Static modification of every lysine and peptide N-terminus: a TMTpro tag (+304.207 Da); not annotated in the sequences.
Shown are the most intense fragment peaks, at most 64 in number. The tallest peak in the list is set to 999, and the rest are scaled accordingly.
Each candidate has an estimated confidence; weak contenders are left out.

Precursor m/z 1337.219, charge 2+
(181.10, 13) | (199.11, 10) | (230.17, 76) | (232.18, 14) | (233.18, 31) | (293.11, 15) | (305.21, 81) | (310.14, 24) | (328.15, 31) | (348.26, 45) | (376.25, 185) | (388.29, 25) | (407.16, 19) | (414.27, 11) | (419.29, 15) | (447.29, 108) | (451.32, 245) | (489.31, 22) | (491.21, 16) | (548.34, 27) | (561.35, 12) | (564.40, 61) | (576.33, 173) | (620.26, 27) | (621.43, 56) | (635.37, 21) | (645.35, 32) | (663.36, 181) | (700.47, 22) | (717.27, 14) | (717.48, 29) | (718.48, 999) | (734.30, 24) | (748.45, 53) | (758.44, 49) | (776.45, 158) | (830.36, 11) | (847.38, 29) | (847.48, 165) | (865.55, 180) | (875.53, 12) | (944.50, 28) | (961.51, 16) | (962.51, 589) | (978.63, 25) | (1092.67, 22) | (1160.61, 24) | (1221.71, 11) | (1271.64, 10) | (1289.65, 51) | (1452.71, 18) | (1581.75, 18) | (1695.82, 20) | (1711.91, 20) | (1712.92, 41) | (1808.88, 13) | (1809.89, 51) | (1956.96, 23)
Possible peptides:
* AAESLADPTEYENLFPGLK (prob. 99%)
PTMs: only the fixed ones; Formula: C109[13C]14H191N23[15N]4O38; Calculated mass: 2672.4194 Da; Matched intensity: 90%; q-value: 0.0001; Protein: Coatomer subunit beta' (Copb2, O55029); Location: 784-802; Protein's organism: Mus musculus
Fragment ions: {"y1": 451.32, "y2": 564.40, "y3": 621.43, "y4": 718.48, "y5": 865.55, "y6": 978.63, "y7": 1092.67, "y8": 1221.71, "y12": 1711.91, "b1": 376.25, "b2": 447.29, "b3": 576.33, "b4": 663.36, "b5": 776.45, "b6": 847.48, "b7": 962.51, "b9": 1160.61, "b10": 1289.65, "b11": 1452.71, "b12": 1581.75, "b14": 1808.88, "y4-H2O": 700.47, "b4-H2O": 645.35, "b5-H2O": 758.44, "b7-H2O": 944.50, "b10-H2O": 1271.64, "a1": 348.26, "a2": 419.29, "a3": 548.34, "a4": 635.37, "a5": 748.45, "int(PT-H2O)": 181.10, "int(PT)": 199.11, "int(EY)": 293.11, "int(PTE-H2O)": 310.14, "int(PTE)": 328.15, "int(YEN)": 407.16, "int(PTEY)": 491.21, "int(PTEYE)": 620.26, "int(PTEYEN)": 734.30, "whole tag": 305.21}

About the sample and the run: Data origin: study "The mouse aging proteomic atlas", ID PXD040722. Sample from Mus musculus. Conditions of this sample: strain: C57BL/6J; genotype: wild type; mixed in run: ages 6, 15, 24 and 30 months. Proteolytic enzyme: trypsin. Acquisition was done on Orbitrap Fusion Lumos.